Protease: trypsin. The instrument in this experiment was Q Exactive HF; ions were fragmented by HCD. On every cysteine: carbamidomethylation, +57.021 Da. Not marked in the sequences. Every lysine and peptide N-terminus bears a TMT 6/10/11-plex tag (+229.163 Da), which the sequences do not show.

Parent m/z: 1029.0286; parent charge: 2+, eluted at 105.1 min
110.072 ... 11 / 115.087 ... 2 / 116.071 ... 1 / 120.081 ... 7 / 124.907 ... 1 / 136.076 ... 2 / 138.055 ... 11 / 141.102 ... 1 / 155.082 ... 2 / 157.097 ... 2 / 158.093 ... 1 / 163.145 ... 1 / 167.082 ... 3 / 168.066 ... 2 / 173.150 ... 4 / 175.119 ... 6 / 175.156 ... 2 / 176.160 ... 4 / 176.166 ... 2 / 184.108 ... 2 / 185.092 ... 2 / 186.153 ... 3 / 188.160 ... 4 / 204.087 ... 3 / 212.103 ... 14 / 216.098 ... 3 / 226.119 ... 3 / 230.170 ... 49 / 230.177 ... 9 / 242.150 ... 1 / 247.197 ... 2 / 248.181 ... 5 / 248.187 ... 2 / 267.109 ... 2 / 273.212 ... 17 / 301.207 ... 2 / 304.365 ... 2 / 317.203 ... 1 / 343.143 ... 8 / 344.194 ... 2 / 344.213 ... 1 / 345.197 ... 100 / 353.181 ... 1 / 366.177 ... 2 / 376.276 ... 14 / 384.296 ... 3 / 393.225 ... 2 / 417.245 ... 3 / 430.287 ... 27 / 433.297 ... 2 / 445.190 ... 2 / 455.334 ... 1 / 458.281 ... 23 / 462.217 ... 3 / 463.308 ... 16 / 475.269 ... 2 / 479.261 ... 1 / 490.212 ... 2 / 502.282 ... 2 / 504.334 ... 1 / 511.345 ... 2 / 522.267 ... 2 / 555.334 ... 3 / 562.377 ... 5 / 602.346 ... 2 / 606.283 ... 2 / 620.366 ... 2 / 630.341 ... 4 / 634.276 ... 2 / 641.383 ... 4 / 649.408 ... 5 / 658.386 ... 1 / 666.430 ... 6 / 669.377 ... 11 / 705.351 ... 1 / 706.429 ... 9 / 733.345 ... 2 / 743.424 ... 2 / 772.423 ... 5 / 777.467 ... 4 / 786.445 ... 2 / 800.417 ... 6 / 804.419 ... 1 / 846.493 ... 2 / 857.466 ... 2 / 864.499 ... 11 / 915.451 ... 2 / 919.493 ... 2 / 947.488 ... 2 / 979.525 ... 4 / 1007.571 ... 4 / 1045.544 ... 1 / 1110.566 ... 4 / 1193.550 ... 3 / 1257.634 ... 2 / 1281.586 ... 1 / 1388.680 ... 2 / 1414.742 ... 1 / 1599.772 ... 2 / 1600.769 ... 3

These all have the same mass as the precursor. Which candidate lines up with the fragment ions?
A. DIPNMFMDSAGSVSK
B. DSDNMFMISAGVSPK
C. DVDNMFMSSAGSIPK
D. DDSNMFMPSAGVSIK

Option: A; peptide: DIPNMFMDSAGSVSK.

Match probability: 99%
Assignments:
345.197,b1
230.170,tag ion
430.287,a2
458.281,b2
463.308,y2
212.103,int(PN)
376.276,y1
864.499,y7
669.377,b4
706.429,y5
343.143,int(PNM)
120.081,immonium F
800.417,b5
562.377,y3
772.423,a5
649.408,y4
979.525,y8
641.383,a4
777.467,y6
1110.566,y9
216.098,int(SAG)
555.334,b3
1193.550,b8
1600.769,y13 isotope
1257.634,y10
919.493,a6
947.488,b6
1388.680,y11
490.212,int(PNMF)
1599.772,y13
184.108,int(PN-CO)
846.493,y7-H2O
317.203,a1